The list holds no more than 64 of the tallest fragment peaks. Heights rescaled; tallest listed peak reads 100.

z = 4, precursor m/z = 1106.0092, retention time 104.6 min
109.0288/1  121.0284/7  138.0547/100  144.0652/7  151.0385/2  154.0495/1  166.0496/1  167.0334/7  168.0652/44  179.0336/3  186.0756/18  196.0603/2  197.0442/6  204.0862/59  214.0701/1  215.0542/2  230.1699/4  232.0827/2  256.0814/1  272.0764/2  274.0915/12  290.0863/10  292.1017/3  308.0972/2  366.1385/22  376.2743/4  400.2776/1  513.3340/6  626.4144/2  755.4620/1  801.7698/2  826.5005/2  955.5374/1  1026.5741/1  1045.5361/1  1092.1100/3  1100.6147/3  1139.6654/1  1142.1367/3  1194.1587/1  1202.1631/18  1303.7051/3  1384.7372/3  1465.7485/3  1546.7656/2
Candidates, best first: {"[+229.1629]-GLGFN[+2220.7674]LTELAEAEIHK[+229.1629]": "high, 90%"}
Modified residues: a TMT 6/10/11-plex tag on the N-terminus, an N-glycan of composition HexNAc4Hex5NeuAc1NeuGc1 on N5 and a TMT 6/10/11-plex tag on K16 | Precursor mass error: +2.2 ppm | Share of listed intensity explained: 88% | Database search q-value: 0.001 | Protein: Alpha-1-antiproteinase (SERPINA1, P34955) | Position in protein: 101-116 | Organism: Bos taurus
Ion assignments:
* 138.0547 = HexNAc fragment oxonium
* 144.0652 = HexNAc fragment oxonium
* 168.0652 = HexNAc-2H2O oxonium
* 186.0756 = HexNAc-H2O oxonium
* 204.0862 = HexNAc oxonium
* 230.1699 = cleaved tag
* 274.0915 = NeuAc-H2O oxonium
* 290.0863 = NeuGc-H2O oxonium
* 292.1017 = NeuAc oxonium
* 308.0972 = NeuGc oxonium
* 366.1385 = HexHexNAc oxonium
* 376.2743 = y1
* 400.2776 = b2
* 513.3340 = y2
* 626.4144 = y3
* 755.4620 = y4
* 801.7698 = Y1+++
* 826.5005 = y5
* 955.5374 = y6
* 1026.5741 = y7
* 1100.6147 = Y0++
* 1139.6654 = y8
* 1202.1631 = Y1++
* 1303.7051 = Y2++
* 1384.7372 = Y3++
* 1465.7485 = Y4++
* 1546.7656 = Y5++

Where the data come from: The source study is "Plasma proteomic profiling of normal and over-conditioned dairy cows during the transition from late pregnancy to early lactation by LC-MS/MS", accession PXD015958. The analysed material came from Bos taurus. Conditions of this sample: strain: Holstein; material: blood plasma. Digestion protease: trypsin. Acquisition instrument: Q Exactive Plus.